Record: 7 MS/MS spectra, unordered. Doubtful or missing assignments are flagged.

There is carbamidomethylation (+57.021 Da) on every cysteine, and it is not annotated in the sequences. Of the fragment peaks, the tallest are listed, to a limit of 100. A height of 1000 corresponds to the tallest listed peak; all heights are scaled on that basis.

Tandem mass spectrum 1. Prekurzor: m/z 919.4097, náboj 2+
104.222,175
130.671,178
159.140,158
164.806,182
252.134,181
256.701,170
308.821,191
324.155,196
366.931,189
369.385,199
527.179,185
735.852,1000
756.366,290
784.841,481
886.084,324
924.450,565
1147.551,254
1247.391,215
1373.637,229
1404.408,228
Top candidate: no confident match

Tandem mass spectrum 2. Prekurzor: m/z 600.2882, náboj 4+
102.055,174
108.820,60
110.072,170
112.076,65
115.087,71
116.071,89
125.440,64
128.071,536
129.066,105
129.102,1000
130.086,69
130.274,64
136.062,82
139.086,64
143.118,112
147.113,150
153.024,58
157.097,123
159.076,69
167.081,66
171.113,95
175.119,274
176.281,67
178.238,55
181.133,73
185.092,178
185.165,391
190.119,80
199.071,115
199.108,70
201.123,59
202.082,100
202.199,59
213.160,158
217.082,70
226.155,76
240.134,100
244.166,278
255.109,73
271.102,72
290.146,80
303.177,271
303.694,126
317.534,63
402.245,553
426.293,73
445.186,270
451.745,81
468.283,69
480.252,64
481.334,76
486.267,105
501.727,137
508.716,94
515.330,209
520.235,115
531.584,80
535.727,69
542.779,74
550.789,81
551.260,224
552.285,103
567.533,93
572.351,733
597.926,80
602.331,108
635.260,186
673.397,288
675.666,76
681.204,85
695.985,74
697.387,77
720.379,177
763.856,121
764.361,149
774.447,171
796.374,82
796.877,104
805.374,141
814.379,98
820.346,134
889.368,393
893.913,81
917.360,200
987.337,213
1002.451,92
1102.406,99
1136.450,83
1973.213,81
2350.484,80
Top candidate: no reliable match

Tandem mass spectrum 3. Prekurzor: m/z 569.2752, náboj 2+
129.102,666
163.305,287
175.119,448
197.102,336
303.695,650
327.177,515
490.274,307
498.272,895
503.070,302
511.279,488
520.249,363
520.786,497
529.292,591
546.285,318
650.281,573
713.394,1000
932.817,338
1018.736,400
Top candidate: no peptide assigned

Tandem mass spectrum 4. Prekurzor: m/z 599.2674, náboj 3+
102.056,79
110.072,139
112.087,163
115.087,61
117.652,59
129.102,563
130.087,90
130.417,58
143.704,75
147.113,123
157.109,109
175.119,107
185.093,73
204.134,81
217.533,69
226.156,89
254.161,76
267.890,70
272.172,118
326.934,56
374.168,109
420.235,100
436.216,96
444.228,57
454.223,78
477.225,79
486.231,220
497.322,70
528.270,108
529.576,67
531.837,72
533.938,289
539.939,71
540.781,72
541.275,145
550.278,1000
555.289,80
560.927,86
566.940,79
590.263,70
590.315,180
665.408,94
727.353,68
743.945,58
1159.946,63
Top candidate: not identified

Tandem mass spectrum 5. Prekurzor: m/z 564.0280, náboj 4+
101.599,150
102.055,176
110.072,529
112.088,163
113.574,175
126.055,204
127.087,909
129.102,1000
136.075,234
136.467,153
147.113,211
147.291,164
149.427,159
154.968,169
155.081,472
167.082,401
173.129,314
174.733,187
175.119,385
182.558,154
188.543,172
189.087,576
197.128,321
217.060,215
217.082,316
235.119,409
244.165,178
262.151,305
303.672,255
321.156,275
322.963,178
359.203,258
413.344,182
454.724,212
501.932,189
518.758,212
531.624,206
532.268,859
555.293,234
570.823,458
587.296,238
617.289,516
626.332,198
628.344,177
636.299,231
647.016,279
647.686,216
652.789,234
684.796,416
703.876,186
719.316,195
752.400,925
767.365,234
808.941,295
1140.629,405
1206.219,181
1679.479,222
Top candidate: no reliable match

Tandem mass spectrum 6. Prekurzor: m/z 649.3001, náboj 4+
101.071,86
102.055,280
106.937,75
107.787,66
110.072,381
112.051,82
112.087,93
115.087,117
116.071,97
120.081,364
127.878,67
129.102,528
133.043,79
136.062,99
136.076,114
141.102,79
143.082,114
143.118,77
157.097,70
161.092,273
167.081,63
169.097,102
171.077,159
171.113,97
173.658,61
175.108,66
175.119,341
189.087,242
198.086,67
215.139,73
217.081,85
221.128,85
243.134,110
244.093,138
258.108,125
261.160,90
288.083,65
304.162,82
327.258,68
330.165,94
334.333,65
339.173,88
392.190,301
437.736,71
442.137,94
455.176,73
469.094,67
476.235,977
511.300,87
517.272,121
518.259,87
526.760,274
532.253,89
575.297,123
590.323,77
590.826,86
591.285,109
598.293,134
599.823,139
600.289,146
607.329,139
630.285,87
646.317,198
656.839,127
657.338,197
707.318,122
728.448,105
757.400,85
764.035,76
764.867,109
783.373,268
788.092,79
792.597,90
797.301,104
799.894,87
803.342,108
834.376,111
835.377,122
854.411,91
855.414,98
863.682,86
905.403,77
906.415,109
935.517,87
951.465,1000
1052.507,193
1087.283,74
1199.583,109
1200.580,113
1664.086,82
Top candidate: no reliable match

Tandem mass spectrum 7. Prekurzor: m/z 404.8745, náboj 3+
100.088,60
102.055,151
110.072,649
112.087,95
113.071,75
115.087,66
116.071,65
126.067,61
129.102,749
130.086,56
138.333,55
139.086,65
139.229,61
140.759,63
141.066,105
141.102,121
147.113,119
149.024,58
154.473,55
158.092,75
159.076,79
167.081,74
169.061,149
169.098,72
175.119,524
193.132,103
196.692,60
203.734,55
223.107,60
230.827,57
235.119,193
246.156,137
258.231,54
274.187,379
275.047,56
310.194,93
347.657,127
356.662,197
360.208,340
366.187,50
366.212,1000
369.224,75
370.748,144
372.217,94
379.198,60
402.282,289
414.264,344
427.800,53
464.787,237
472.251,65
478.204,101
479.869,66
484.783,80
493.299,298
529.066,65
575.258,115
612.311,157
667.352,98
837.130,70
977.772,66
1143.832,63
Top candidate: EGTSRS(+79.97)LKVR
Assignment confidence: probable
Lower-ranked matches: EGTS(+79.97)RSLKVR, outside chance
These differ only in where the modification sits.
Peak identities for the first candidate:
175.119 y1
274.187 y2
402.282 y3
158.092 y1-NH3
193.132 y3-NH3^2+
370.748 y6-H3PO4^2+
414.264 y7-H3PO4^2+
464.787 y8-H3PO4^2+
493.299 y9-H3PO4^2+
169.061 b2-H2O
102.055 a1
159.076 a2
372.217 prec-H3PO4^3+
112.087 Imm-R-NH3

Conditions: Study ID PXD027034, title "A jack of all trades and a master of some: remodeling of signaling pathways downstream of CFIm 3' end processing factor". In terms of species, the sample is from Homo sapiens. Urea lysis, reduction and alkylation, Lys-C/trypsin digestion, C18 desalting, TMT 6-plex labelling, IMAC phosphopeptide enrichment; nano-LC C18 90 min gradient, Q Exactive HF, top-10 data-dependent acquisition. Acquired on Q Exactive HF.